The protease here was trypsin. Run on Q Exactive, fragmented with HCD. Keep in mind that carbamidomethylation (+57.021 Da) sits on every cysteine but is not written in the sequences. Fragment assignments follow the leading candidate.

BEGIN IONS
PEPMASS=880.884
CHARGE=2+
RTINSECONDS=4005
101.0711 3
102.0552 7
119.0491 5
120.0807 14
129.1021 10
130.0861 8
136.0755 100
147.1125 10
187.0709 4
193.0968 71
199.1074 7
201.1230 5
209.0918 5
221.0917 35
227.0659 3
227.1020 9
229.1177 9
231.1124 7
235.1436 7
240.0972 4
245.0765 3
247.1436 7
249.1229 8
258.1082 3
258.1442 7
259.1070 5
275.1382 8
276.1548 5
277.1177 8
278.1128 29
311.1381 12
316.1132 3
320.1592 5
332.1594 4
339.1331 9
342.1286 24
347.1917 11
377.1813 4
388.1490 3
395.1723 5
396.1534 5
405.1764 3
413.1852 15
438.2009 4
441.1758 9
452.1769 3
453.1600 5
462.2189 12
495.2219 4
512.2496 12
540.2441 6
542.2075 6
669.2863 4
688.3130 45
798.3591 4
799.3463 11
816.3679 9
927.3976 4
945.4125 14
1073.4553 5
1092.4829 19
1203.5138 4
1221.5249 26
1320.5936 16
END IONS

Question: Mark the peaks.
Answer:
y1 +K	147.1125
y2 +E	276.1548
y3 +A	347.1917
y4 +D	462.2189
y6 +PE	688.3130
y9 +FEQ	1092.4829
y10 +E	1221.5249
y11 +V	1320.5936
b2 +GY	221.0917
b3 +G	278.1128
b4 +Y	441.1758
b5 +V	540.2441
b6 +E	669.2863
b9 +FEQ	1073.4553
y1-H2O	129.1021
y1-NH3	130.0861
y2-H2O	258.1442
y7-NH3	799.3463
y10-H2O	1203.5138
a2	193.0968
a5	512.2496
internal DA	187.0709
internal PE-CO	199.1074
internal VE-CO	201.1230
internal PE-H2O	209.0918
internal ED-H2O	227.0659
internal PE	227.1020
internal VE	229.1177
internal EQ-H2O	240.0972
internal ED	245.0765
internal EF-CO	249.1229
internal EQ	258.1082
internal EF-H2O	259.1070
internal EF	277.1177
internal EDA	316.1132
internal GYV	320.1592
internal PED	342.1286
internal FEQ	405.1764
internal PEDAE	542.2075
imm(Q)	101.0711
imm(E)	102.0552
imm(F)	120.0807
imm(Y)	136.0755

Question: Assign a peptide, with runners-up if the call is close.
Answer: GYGYVEFEQPEDAEK
Estimated confidence: 0.99

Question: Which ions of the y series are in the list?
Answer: y1, y2, y3, y4, y6, y9, y10 and y11.

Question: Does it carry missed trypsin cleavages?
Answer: No, none.